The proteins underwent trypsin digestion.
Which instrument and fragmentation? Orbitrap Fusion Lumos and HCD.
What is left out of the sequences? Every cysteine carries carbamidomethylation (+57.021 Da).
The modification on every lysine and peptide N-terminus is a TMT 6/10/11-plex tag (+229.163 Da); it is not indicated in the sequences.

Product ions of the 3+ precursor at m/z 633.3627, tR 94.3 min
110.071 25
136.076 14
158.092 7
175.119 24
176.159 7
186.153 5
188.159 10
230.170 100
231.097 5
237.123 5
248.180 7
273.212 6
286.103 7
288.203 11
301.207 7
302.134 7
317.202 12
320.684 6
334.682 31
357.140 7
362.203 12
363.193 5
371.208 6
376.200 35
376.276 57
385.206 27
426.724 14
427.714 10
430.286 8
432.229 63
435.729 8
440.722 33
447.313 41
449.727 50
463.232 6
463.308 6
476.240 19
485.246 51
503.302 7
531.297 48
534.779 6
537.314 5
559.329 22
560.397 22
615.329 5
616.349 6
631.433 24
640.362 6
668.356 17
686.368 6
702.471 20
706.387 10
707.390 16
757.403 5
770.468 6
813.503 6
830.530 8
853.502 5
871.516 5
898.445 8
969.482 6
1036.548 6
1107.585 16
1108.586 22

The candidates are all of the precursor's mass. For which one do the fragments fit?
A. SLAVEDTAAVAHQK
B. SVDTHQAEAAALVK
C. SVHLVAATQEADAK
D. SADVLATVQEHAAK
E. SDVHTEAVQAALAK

E
How many b and y ions does each candidate match? 3 for A, 4 for B, 3 for C, 3 for D and 17 for E.

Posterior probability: 99%
Fragment annotation: 376.276 y_1 | 447.313 y_2 | 560.397 y_3 | 631.433 y_4 | 702.471 y_5 | 830.530 y_6 | 317.202 b_1 | 432.229 b_2 | 531.297 b_3 | 668.356 b_4 | 334.682 b_4 2+ | 385.206 b_5 2+ | 898.445 b_6 | 449.727 b_6 2+ | 969.482 b_7 | 485.246 b_7 2+ | 534.779 b_8 2+ | 430.286 y_2-NH3 | 813.503 y_6-NH3 | 376.200 b_5-H2O 2+ | 440.722 b_6-H2O 2+ | 476.240 b_7-H2O 2+ | 503.302 a_3 | 640.362 a_4 | 231.097 internal-TE | 302.134 internal-TEA | 110.071 Imm-H | 230.170 whole tag